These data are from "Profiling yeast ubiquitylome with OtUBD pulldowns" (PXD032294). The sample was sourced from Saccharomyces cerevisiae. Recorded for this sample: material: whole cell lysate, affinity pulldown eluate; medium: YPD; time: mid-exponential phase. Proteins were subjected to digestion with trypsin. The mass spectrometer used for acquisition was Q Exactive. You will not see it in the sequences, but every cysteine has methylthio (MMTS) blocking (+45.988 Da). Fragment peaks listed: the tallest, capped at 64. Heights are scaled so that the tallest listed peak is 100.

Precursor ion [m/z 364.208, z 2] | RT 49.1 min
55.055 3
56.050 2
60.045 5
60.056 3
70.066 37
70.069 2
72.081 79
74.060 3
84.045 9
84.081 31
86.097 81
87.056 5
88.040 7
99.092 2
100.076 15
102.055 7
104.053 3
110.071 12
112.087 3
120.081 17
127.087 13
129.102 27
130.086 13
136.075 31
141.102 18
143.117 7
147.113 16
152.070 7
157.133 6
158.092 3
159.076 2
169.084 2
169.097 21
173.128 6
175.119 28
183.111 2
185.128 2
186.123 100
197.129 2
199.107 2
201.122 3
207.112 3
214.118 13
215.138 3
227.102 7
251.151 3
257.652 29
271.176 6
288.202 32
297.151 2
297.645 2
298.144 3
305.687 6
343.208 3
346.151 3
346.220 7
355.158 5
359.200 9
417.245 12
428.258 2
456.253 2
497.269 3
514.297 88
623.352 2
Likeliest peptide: SAIPSPR
Estimated probability: 0.80
Peak assignments: 60.045 = a1 | 70.066 = imm P | 86.097 = imm L/I | 112.087 = imm R-NH3 | 158.092 = y1-NH3 | 159.076 = b2 | 175.119 = y1 | 359.200 = y3 | 456.253 = b5 | 623.352 = y6-NH3